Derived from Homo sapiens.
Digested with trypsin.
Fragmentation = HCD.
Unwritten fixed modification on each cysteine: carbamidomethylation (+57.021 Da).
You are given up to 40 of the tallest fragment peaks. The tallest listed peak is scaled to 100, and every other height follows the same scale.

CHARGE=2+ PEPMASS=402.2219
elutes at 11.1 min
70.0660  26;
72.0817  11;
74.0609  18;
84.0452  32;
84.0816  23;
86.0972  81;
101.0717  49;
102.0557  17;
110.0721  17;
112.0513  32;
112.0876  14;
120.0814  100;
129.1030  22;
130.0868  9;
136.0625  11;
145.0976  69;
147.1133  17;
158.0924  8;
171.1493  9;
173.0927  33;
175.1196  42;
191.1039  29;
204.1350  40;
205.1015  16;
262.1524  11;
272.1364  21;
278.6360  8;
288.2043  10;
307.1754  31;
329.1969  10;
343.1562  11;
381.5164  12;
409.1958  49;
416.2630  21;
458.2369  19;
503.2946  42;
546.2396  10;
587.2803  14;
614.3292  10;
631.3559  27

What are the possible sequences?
{"TAQSGALR": "99%"}

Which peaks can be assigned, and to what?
{"y1": 175.1196, "y2": 288.2043, "y4": 416.2630, "y5": 503.2946, "y6": 631.3559, "b2": 173.0927, "y1-NH3": 158.0924, "y6-NH3": 614.3292, "y6-H2O(2+)": 307.1754, "a1": 74.0609, "a2": 145.0976, "imm. Q-NH3": 84.0452, "imm. L/I": 86.0972, "imm. Q": 101.0717, "imm. R-NH3": 112.0876}